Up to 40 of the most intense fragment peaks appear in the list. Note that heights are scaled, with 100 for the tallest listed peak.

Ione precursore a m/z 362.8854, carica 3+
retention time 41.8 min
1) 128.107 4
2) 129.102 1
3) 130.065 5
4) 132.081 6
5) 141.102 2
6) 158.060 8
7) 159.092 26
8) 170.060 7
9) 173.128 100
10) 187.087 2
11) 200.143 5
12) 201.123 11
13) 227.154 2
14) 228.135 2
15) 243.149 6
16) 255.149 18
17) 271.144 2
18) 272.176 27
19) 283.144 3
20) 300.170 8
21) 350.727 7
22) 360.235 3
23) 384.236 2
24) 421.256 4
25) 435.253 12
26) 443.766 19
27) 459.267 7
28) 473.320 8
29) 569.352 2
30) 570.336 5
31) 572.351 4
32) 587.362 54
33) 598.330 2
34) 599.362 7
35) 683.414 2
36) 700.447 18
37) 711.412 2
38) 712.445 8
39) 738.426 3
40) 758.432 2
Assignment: SLWLNIRGK
P(correct): 0.99
Alternative assignments: none in contention
PTMs: none
Molecular formula: C50H83N15O12
Theoretical neutral mass: 1085.6346 Da
Precursor mass error: -0.2 ppm
Matched intensity: 73%
Bond coverage: 5 of 8
Protein match: Polyamine deacetylase HDAC10 (HDAC10, Q969S8)
Species: Homo sapiens
Order taken from the database: S1-L2, R7-K9
Fragment assignments:
y1-18	129.10
imm W	159.09
a2	173.13
b2	201.12
LN internal	228.14
LW-28 internal	272.18
LW internal	300.17
y6^2	350.73
y3	360.24
NIR internal	384.24
y7-17^2	435.25
y7^2	443.77
y4	473.32
y5-17	570.34
y5	587.36
y6-17	683.41
y6	700.45

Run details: Organism of origin: Homo sapiens. Proteolytic enzyme: trypsin. The data were collected using HCD fragmentation.